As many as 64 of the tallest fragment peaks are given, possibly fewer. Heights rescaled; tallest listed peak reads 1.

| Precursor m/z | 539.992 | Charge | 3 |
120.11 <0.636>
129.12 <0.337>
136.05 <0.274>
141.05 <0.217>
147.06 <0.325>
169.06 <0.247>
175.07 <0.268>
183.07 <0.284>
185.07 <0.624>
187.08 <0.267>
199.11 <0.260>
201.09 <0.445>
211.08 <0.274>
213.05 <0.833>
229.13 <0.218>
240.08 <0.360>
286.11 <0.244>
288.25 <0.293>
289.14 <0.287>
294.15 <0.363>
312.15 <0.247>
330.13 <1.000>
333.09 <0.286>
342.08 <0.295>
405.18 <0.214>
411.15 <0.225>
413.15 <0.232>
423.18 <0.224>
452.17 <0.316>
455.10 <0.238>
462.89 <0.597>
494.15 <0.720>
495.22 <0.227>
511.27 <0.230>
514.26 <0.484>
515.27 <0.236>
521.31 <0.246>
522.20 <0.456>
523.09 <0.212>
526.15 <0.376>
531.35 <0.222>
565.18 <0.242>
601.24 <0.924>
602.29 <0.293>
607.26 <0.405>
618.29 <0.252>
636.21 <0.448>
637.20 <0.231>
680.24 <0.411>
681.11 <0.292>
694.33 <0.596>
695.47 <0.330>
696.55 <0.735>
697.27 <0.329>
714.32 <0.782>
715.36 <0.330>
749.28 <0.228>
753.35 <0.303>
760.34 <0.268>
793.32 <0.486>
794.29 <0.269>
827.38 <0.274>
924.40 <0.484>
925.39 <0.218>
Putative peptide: IVEIAPAPLISPELR, very high, 99%
Mods: none; Monoisotopic mass: 1616.9501 Da; Intensity explained: 37%; Backbone bonds with an ion: 12 of 14; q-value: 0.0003; Neutral mass: 1616.954 Da; Order not fixed by the main ion series: P6-A7, P12-E13
Annotated peaks: 175.07 y1, 185.07 a2, 213.05 b2, 288.25 y2, 342.08 b3, 405.18 y7-H2O++, 455.10 b4, 462.89 y8++, 514.26 y4, 526.15 b5, 601.24 y5, 602.29 y5 iso1, 694.33 b7, 695.47 b7 iso1, 714.32 y6, 715.36 y6 iso1, 753.35 y14++, 827.38 y7, 924.40 y8, 925.39 y8 iso1

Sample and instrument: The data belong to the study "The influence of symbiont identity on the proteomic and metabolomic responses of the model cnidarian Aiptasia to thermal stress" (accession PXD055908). The sample derives from Exaiptasia diaphana. The enzyme used for digestion was trypsin. The measurements used Orbitrap Fusion Lumos as the mass spectrometer and HCD for fragmentation. Fragment tolerance: 0.5 m/z.